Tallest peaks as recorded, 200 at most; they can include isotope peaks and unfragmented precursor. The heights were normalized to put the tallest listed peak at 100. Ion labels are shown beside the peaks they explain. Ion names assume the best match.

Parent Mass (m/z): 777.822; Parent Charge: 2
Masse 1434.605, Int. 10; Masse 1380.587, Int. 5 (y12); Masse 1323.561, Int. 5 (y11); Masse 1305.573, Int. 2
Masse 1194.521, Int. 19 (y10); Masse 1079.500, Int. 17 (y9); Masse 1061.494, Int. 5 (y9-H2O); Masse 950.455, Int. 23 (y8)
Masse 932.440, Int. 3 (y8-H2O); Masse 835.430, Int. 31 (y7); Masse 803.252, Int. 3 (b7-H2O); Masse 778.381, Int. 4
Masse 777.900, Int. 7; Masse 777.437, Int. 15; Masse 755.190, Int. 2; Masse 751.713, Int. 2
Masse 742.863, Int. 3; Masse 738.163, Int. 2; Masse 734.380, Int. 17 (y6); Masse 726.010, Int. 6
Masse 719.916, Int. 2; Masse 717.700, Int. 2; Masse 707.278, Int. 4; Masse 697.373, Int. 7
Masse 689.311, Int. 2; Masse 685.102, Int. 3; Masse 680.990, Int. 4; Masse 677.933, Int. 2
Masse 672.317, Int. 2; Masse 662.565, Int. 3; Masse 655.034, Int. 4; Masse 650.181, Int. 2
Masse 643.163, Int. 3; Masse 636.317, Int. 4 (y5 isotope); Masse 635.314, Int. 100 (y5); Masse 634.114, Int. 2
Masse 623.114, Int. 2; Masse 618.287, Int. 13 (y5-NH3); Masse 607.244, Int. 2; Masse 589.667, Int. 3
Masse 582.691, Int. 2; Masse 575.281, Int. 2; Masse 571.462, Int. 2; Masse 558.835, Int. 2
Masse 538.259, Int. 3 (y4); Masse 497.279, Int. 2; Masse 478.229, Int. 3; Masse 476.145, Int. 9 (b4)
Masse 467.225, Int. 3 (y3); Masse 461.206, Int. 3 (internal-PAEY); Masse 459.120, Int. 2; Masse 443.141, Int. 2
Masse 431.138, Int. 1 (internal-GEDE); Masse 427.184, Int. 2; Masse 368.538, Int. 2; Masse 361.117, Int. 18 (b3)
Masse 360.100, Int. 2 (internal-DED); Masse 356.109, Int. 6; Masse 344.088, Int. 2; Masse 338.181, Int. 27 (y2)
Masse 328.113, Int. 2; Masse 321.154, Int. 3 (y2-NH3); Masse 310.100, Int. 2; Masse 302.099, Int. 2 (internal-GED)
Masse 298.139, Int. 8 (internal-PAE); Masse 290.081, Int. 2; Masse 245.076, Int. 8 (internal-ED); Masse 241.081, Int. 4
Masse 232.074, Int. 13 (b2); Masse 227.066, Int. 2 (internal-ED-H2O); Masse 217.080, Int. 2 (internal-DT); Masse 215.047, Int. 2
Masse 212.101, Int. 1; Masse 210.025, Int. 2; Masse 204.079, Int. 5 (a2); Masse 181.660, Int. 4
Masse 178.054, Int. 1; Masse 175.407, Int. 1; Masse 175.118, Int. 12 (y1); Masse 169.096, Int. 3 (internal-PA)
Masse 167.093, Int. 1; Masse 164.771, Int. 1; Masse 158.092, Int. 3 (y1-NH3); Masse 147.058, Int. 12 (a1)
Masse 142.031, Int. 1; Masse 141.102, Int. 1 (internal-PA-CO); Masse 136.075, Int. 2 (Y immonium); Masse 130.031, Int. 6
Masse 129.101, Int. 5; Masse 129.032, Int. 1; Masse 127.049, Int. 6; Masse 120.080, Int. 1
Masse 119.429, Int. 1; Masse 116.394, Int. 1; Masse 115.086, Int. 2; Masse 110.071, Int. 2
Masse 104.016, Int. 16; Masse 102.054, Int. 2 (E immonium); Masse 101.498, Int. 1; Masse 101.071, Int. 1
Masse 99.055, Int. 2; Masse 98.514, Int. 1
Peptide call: C[Propionamide]GEDEDTVPAEYR (fairly confident)
PTMs: propionamide on C1; Intensity explained: 66%; Bond coverage: 12 of 12; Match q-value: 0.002; Source protein: Calpastatin (Cast, P51125); Protein's organism: Mus musculus; Order not shown by the fragments: none

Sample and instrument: The specimen is from Mus musculus. The sample: material: keratinocytes; genotype: Cre-inducible TurboID-MAP3K1 transgenic. Proteins were proteolysed with trypsin. For these measurements the instrument was Orbitrap Eclipse and fragmentation was done by HCD.